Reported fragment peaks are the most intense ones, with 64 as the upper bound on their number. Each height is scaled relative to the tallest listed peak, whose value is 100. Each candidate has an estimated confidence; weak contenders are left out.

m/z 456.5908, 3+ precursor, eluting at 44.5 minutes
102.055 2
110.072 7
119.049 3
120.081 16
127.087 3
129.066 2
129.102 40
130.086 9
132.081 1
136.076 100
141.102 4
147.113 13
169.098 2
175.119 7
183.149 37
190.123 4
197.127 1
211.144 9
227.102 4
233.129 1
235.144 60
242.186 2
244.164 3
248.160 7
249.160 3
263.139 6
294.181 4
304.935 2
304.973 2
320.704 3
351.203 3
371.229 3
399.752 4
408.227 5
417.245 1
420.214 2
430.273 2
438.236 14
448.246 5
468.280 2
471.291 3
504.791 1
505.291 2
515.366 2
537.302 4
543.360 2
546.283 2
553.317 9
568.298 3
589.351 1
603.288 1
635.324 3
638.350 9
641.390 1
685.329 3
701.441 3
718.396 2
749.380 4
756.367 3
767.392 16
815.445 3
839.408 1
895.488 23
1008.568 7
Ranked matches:
1. YVPLKETVSGFK [firm]
PTMs: none
Elemental formula: C65H102N14O18
Error: +0.7 ppm
Share of listed intensity explained: 80%
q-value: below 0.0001
Precursor neutral mass: 1366.751 Da
Stretches of unproven order: Y1-V2
Ion assignments:
102.055 2 imm E
110.072 7 none
119.049 3 none
120.081 16 imm F
127.087 3 none
129.066 2 none
129.102 40 y1-18
130.086 9 y1-17
132.081 1 none
136.076 100 imm Y
141.102 4 none
147.113 13 y1
169.098 2 none
175.119 7 none
183.149 37 int(PL-28)
190.123 4 none
197.127 1 int(VP)
211.144 9 int(PL)
227.102 4 none
233.129 1 none
235.144 60 a2
242.186 2 int(LK)
244.164 3 none
248.160 7 none
249.160 3 none
263.139 6 b2
294.181 4 y2
304.935 2 none
304.973 2 none
320.704 3 none
351.203 3 y3
371.229 3 int(LKE)
399.752 4 none
408.227 5 none
417.245 1 none
420.214 2 none
430.273 2 none
438.236 14 y4
448.246 5 y8^2
468.280 2 int(PLKE)
471.291 3 none
504.791 1 y9^2
505.291 2 y9^2 isotope
515.366 2 none
537.302 4 y5
543.360 2 none
546.283 2 none
553.317 9 y10^2
568.298 3 none
589.351 1 none
603.288 1 none
635.324 3 none
638.350 9 y6
641.390 1 none
685.329 3 none
701.441 3 none
718.396 2 none
749.380 4 y7-18
756.367 3 none
767.392 16 y7
815.445 3 none
839.408 1 none
895.488 23 y8
1008.568 7 y9

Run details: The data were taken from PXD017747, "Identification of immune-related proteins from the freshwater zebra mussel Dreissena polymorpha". Origin (species): Dreissena polymorpha. Digestion: trypsin. The instrument used was Q Exactive HF.